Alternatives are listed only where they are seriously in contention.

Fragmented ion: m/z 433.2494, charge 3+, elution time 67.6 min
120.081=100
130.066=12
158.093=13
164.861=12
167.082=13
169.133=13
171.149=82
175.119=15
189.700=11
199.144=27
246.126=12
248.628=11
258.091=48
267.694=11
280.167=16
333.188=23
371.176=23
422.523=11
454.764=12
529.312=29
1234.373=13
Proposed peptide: VVPC(cam)LVTPVTGR
Reliability: highly likely, 90%
PTMs: carbamidomethylation on C4
Bonds covered: 4 of 11
Neutral mass: 1296.726 Da
Residues whose order the peaks leave open: P3-T7, P8-V9, T10-G11
Peak labels:
y(1)	175.119
y(3)	333.188
y(5)	529.312
b(2)	199.144
y(1)-17	158.093
a(2)	171.149
int PC(cam)L	371.176

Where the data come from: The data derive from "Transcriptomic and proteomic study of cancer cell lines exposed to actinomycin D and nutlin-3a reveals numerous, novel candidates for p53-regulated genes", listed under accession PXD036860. The material is from Homo sapiens. Cell lysates (NP-40 buffer) or concentrated serum-free medium; TCA/acetone precipitation, RapiGest, reduction/alkylation, Trypsin/LysC digestion, C18 StageTip cleanup; label-free nano-LC-MS/MS on Q Exactive. The sample: strain: A549; time: 48 h; medium: DMEM + 10% FBS 24 h, then serum-free DMEM 24 h. Enzymatic digestion was performed using trypsin. MS/MS on Q Exactive, fragmentation by HCD.